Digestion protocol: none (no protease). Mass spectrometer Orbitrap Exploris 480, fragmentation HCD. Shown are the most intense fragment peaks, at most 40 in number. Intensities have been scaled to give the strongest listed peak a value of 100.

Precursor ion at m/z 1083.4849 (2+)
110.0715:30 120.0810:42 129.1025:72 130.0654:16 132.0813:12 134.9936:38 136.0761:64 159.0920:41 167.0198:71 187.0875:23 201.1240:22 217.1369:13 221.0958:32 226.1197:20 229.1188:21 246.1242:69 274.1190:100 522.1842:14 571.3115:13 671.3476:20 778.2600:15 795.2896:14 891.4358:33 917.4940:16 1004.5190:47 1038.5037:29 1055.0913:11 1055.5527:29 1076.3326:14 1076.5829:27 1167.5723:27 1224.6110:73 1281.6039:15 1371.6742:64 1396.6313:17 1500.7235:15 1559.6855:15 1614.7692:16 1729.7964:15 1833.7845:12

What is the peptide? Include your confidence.
1. SWYDNEFGYSNRVVDLMA, probability 99%

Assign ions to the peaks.
y2 = 221.0958, y8 = 917.4940, y9 = 1004.5190, y10 = 1167.5723, y11 = 1224.6110, y12 = 1371.6742, y13 = 1500.7235, y14 = 1614.7692, y15 = 1729.7964, b2 = 274.1190, b6 = 795.2896, b6-NH3 = 778.2600, a2 = 246.1242, int DL-CO = 201.1240, int DL = 229.1188, int YDNE = 522.1842, imm. F = 120.0810, imm. Y = 136.0761, imm. W = 159.0920

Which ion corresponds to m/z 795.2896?
m/z 795.2896 represents b6, namely the first 6 residues (SWYDNE), charge 1+.

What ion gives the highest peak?
m/z 274.1190 is identified as b2, representing the first 2 residues (SW), charge 1+.